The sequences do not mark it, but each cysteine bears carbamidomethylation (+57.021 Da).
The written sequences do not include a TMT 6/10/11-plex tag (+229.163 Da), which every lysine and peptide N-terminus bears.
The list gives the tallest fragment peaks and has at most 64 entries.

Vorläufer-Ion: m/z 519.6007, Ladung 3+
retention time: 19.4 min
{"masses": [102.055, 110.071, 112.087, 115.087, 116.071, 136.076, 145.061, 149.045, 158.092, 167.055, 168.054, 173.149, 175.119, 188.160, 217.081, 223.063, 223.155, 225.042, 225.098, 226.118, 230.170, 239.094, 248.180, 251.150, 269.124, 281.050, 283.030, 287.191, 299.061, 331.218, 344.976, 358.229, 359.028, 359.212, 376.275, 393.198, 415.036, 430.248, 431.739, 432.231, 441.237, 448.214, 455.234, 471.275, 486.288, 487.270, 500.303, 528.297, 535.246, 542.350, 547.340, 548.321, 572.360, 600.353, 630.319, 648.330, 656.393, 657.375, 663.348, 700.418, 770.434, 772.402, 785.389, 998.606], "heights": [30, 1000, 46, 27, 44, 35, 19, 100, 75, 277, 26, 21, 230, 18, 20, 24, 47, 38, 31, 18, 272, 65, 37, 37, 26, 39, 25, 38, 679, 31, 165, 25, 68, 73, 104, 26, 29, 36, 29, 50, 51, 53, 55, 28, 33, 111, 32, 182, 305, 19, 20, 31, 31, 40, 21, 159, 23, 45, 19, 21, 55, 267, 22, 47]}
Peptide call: Q(+0.98)AGLGN(+0.98)HLSGSER
Confidence in the match: confident, 98%
PTMs: deamidation on Q1 and deamidation on N6; Elemental formula: C61[13C]4H106N19[15N]O24; Backbone bonds with an ion: 10 of 12; Order not shown by the fragments: G10-E12
Fragment matches:
imm(H) 110.07
y5 535.25
tag ion 230.17
b6 772.40
y1 175.12
y6 648.33
b3 487.27
y1-NH3 158.09
b1 359.21
b7 2+ 455.23
y4 448.21
int HL-CO 223.16
imm(R-NH3) 112.09
b5 657.38
b4 600.35
int HL 251.15
b2 430.25
a4 572.36
a1 331.22
imm(E) 102.06
y7 2+ 393.20
y7 785.39
y6-H2O 630.32
int SE 217.08
int SG 145.06

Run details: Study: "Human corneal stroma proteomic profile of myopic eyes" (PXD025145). Origin (species): Homo sapiens. Experimental condition: run type: fraction series; material: corneal stroma tissue (surgical lenticule); clinical group: myopia; tmt channels: low myopia (3 pools) and high myopia (3 pools); fraction: fraction 5. Cleaved with trypsin. The measurements used Q Exactive as the mass spectrometer and HCD for fragmentation.